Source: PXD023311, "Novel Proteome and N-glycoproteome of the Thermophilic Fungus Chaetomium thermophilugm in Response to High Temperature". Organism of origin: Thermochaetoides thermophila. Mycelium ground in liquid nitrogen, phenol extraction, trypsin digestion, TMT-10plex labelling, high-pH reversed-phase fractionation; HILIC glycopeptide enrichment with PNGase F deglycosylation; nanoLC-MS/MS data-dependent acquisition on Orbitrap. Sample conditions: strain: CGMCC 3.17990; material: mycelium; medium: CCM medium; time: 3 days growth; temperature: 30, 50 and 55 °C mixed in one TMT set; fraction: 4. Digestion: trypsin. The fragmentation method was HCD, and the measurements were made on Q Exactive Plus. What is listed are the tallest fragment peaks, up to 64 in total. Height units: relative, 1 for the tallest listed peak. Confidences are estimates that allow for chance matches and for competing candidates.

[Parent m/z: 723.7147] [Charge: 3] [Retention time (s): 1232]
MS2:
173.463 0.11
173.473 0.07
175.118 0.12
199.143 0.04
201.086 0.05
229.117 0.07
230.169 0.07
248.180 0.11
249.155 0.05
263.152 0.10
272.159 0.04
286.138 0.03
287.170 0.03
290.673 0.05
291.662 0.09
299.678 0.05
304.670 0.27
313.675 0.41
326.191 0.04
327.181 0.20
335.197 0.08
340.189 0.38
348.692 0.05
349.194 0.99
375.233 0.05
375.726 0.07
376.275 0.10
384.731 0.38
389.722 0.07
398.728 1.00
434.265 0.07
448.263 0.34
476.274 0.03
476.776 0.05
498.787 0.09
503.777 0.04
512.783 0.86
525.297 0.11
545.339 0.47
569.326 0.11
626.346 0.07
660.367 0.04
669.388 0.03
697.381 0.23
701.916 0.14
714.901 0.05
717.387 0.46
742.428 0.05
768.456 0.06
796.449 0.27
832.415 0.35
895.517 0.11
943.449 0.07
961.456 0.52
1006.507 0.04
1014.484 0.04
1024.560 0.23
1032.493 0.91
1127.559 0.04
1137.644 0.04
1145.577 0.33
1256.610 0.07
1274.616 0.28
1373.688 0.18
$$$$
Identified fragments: y1+ 175.118, y3+ 375.233, y5+ 545.339, y6+ 660.367, y7+ 717.387, y8+ 832.415, y9+ 961.456, y10+ 1032.493, y11+ 1145.577, y12+ 1274.616, y13+ 1373.688, b3+ 525.297, b3++ 263.152, b4+ 626.346, b4++ 313.675, b5+ 697.381, b5++ 349.194, b6+ 796.449, b6++ 398.728, b7+ 895.517, b7++ 448.263, b8+ 1024.560, b8++ 512.783, b9+ 1137.644, b9++ 569.326, y9-H2O+ 943.449, y10-H2O+ 1014.484, y11-H2O+ 1127.559, y12-H2O+ 1256.610, b4-H2O++ 304.670, b5-H2O++ 340.189, b6-H2O++ 389.722, b8-H2O++ 503.777, a5+ 669.388, a6+ 768.456, int VV 199.143, int AE 201.086, int VE 229.117, int TAV 272.159, int DGL 286.138, intact tag 230.169
Top hit: [TMT6plex]-TGHTAVVEIAEDGDGLTVR
Chance of being right: 99%
Competing matches: none
Mods: a TMT 6/10/11-plex tag on the N-terminus
Molecular formula: C89[13C]4H154N25[15N]O33
Precursor mass error: -2.5 ppm
Matched intensity: 83%
Cleavages seen: 14 of 18
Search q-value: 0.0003
Protein match: Putative heat shock protein (CTHT_0058070, G0SCQ6)
Measured neutral mass: 2168.122 Da
Order not fixed by the main ion series: T1-H3, G15-L16, T17-V18